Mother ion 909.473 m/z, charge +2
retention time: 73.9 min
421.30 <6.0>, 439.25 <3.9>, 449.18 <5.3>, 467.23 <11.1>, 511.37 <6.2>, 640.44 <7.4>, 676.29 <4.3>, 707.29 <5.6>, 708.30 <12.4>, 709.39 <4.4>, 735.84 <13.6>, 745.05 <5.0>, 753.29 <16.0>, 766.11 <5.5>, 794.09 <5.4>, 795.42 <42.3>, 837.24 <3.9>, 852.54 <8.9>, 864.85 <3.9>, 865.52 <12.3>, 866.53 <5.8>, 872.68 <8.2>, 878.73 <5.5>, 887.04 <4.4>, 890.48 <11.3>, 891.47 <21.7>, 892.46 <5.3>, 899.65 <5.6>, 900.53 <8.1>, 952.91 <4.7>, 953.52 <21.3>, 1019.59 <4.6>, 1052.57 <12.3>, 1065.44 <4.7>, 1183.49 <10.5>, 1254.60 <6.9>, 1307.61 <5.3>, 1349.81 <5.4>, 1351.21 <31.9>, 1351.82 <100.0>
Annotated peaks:
  511.37 y5
  640.44 y6
  753.29 y7
  852.54 y8
  953.52 y9
  1052.57 y10
  1183.49 y11
  1254.60 y12
  1351.82 y13
  676.29 y13 2+
  745.05 y14 2+
  795.42 y15 2+
  467.23 b4
  865.52 b8
  1065.44 b10
  1307.61 b12
  735.84 y14-H2O 2+
  449.18 b4-H2O
  439.25 a4
  900.53 prec-H2O 2+
  866.53 b8 isotope
Peptide candidates: {"LDTHPAMVTVLEMGAAR[Label:13C(6)]": 0.99}
PTMs: a heavy SILAC label on R17
Monoisotopic mass: 1816.9271 Da
Matched intensity: 67%
Bond coverage: 11 of 16
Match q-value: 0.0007
Precursor neutral mass: 1816.931 Da
Residues the ladder does not order: L1-D2, M13-R17

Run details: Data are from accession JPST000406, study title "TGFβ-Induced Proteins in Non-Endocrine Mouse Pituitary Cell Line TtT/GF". Organism: Mus musculus. Sample conditions: strain: TtT/GF; material: cultured cells; silac mix: vehicle (light) and SB431542 TGFβ receptor I inhibitor (heavy); fraction: fraction 8. Enzyme: trypsin. Source instrument: LTQ Orbitrap. The fragment scans are low resolution (about ±0.5 m/z).